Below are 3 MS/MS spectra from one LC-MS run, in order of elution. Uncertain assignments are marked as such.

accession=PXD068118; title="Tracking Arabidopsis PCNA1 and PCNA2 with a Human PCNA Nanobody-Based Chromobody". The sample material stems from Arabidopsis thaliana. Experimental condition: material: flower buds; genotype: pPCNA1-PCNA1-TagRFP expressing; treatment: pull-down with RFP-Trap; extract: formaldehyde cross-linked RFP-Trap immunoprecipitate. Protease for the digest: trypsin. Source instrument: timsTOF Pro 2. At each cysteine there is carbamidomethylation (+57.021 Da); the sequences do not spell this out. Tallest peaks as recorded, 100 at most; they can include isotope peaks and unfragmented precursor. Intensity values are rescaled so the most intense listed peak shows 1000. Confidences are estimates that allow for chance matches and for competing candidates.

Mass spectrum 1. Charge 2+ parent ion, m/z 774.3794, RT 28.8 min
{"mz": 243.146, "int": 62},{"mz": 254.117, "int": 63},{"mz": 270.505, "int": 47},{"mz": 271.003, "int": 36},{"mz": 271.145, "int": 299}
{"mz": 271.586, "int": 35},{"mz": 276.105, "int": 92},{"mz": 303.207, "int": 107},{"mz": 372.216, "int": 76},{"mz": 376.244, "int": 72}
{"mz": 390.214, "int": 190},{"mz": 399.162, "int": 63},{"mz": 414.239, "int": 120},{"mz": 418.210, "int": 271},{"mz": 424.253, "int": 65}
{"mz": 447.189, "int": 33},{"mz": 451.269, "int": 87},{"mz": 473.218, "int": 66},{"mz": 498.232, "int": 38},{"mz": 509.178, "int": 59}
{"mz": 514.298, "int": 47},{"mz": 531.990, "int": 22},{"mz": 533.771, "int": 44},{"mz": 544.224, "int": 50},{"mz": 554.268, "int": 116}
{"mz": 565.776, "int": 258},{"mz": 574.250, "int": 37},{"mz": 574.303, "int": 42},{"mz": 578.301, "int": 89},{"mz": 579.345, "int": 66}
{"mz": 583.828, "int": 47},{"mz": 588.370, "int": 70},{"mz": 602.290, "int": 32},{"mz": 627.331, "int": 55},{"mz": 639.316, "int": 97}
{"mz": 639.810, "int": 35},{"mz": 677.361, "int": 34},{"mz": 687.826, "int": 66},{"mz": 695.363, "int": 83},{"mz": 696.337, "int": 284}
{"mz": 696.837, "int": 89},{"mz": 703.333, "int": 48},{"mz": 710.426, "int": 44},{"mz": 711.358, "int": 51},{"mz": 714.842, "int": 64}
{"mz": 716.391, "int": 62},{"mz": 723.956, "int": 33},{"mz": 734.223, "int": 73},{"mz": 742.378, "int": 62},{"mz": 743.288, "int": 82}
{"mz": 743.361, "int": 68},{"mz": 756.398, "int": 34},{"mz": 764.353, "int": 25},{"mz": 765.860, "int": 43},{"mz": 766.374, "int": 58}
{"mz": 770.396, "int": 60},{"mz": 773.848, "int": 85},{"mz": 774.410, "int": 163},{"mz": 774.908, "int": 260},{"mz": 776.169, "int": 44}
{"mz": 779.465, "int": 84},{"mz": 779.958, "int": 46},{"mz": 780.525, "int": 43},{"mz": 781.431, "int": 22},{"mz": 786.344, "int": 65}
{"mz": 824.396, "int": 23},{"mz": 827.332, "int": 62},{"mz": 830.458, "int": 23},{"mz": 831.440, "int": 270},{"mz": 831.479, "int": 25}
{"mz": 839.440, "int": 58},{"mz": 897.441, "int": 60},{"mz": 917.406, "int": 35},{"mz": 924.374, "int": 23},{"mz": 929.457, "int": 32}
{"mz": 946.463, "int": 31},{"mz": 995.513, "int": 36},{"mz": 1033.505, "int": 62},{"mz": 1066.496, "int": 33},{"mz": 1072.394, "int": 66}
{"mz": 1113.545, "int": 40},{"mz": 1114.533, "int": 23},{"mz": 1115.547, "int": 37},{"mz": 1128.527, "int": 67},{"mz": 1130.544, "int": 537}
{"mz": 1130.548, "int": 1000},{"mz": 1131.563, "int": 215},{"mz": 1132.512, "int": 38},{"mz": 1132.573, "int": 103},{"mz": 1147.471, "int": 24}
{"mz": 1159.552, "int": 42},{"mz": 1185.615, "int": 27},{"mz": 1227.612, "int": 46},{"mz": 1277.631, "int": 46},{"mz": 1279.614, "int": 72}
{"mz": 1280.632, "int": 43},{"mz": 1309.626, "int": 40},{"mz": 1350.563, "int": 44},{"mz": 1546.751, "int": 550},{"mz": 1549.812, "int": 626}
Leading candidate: no confident match

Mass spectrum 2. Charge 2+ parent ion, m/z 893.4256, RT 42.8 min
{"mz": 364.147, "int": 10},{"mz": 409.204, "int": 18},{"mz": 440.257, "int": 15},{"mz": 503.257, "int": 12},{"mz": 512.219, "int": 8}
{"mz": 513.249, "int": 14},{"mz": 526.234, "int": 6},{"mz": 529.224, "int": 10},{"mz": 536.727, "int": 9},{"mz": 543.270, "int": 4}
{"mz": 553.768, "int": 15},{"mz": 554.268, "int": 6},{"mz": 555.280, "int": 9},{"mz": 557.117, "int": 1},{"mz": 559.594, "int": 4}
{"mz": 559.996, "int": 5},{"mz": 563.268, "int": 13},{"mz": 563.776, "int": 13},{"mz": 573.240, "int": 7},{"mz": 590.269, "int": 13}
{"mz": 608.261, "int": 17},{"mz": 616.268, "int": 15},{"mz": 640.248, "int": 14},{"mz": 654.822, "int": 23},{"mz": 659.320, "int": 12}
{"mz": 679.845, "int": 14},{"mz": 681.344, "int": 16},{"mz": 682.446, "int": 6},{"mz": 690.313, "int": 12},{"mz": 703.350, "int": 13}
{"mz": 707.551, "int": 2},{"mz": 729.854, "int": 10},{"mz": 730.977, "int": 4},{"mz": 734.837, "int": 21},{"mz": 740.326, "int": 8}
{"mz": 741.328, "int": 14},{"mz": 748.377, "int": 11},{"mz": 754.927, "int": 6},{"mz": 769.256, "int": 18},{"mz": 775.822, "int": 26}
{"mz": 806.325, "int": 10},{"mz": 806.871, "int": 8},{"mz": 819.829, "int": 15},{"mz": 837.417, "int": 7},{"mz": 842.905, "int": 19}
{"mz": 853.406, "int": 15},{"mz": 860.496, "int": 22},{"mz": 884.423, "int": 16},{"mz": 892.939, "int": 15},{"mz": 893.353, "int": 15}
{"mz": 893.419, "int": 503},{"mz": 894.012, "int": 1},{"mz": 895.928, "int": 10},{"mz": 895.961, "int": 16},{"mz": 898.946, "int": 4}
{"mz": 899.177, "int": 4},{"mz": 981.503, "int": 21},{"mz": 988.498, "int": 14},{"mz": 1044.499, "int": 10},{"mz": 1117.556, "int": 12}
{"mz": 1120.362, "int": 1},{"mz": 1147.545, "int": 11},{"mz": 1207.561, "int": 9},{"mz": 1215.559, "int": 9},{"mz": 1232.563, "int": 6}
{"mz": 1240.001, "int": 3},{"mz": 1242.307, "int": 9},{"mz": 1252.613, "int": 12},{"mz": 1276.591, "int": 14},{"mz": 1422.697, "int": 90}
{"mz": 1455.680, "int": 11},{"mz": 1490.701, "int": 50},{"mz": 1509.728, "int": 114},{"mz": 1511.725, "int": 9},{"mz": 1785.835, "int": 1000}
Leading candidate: FESPTQDKIADFEMK
Chance of being right: 0.85
Bonds covered: 7 of 14 | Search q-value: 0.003 | Termini: one end was not made by the enzyme
Annotated peaks:
364.147: b3
690.313: b6
740.326: y6
853.406: y7
884.423: precursor-18^2+
893.419: precursor^2+
981.503: y8
1117.556: b10
1207.561: y10-17
1215.559: b11-17
1422.697: y12
1490.701: b13-18
1509.728: y13
1785.835: precursor

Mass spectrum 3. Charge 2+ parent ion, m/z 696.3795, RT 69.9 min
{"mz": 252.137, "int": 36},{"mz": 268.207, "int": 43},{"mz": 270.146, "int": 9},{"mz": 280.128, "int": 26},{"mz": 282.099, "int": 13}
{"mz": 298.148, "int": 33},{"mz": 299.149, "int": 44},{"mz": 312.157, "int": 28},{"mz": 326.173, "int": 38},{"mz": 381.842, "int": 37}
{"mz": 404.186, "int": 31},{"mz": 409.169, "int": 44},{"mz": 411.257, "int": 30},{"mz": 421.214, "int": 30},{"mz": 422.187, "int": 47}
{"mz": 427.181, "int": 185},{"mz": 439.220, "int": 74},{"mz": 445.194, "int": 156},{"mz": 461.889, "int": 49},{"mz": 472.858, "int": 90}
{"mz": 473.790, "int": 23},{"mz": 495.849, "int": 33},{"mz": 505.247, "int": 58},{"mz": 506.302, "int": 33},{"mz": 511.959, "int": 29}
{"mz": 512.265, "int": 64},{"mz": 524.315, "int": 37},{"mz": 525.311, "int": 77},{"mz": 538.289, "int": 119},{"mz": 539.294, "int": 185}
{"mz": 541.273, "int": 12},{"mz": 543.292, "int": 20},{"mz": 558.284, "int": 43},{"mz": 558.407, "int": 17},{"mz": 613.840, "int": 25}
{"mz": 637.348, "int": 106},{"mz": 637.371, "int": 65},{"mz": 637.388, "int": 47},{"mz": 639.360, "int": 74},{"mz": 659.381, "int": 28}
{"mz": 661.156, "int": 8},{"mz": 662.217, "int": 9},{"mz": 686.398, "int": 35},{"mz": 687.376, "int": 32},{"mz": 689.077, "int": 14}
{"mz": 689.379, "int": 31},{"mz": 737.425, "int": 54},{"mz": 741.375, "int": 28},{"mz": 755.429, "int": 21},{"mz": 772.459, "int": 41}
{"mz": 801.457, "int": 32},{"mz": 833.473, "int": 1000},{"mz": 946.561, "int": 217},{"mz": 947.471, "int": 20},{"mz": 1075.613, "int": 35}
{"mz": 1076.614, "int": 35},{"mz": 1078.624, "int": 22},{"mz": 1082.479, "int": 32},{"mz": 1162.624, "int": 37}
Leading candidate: no confident match